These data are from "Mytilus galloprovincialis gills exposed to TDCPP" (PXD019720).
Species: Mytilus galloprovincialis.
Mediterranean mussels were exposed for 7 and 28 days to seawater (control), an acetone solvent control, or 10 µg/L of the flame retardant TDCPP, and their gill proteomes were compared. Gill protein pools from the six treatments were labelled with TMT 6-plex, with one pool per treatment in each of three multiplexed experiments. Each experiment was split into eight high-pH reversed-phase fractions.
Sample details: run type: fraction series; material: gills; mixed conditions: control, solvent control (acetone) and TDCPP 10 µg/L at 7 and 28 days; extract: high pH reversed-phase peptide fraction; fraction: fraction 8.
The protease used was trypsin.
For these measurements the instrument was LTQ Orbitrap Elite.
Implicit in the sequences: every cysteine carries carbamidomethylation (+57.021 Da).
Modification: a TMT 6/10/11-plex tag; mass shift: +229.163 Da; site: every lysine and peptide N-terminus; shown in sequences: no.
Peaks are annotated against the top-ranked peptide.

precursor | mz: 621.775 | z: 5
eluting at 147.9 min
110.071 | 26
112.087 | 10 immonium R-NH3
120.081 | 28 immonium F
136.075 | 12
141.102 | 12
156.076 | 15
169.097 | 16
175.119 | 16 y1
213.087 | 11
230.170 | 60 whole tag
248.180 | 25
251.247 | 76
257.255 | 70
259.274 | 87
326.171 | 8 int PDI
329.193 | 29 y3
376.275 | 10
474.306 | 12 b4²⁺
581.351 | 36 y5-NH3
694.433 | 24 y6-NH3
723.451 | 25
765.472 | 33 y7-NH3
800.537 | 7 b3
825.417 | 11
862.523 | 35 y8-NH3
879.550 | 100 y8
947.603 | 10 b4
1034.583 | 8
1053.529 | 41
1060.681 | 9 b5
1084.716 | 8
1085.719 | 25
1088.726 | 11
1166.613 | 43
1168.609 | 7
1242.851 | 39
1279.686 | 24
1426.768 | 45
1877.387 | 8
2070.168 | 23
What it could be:
1. KNVFIIGATNRPDIIDPAILRPGR 90%
Mods: only the fixed ones | Share of listed intensity explained: 38% | Bond coverage: 6 of 23 | Protein: Transitional endoplasmic reticulum ATPase (MGAL_10B073396, A0A8B6DJV9) | Residues: 556-579 | Taxon: Mytilus galloprovincialis | Order not fixed by the main ion series: K1-V3, I6-D16, P17-R21, P22-G23